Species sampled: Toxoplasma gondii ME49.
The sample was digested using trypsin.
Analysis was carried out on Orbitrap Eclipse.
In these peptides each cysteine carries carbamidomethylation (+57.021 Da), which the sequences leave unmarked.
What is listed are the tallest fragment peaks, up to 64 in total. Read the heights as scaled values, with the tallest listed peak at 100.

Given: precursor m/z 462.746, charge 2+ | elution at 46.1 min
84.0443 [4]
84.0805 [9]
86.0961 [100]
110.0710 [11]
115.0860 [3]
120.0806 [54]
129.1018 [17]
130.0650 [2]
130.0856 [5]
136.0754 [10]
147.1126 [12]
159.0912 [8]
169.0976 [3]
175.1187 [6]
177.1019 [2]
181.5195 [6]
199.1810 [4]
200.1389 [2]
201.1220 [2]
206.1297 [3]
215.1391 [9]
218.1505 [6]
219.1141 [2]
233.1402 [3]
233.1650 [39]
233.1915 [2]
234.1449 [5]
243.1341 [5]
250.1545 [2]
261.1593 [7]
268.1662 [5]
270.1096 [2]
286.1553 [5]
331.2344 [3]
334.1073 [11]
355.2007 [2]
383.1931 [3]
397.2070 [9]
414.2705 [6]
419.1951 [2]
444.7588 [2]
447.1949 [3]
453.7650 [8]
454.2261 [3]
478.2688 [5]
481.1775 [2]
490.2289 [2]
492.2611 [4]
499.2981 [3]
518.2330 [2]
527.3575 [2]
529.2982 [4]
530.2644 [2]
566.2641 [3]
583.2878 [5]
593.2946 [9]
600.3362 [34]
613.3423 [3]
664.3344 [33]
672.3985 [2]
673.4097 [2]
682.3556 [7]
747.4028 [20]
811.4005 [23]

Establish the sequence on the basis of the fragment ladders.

For precursor m/z 462.746 and charge 2+: neutral mass 923.477 Da.

y series, read from the C-terminus, beginning at water plus a proton (19.018):
y1 147.1126: +128.0948 = K
y2 218.1505: +71.0379 = A
y3 331.2344: +113.0839 = L/I
y4 478.2688: +147.0344 = M(+15.99)
y5 593.2946: +115.0258 = D
y6 664.3344: +71.0398 = A
y7 811.4005: +147.0661 = F
How far from the last y ion to MH+? 113.08 = L/I

We match the spectrum to LFADM(+15.99)LAK, calculated mass 923.479 Da. The ladders do not distinguish L from I.

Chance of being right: 99%
Peak identities:
- imm(K-NH3), 84.0805
- imm(L/I), 86.0961
- imm(F), 120.0806
- y1-H2O, 129.1018
- y1-NH3, 130.0856
- y1, 147.1126
- y2-H2O, 200.1389
- y2-NH3, 201.1220
- y2, 218.1505
- FA internal, 219.1141
- a2, 233.1650
- b2, 261.1593
- y3, 331.2344
- ADM(+15.99) internal, 334.1073
- y4-CH4SO, 414.2705
- y4, 478.2688
- FADM(+15.99) internal, 481.1775
- y5-CH4SO, 529.2982
- b5-CH4SO, 530.2644
- y5, 593.2946
- y6-CH4SO, 600.3362
- y6, 664.3344
- y7-CH4SO, 747.4028
- y7, 811.4005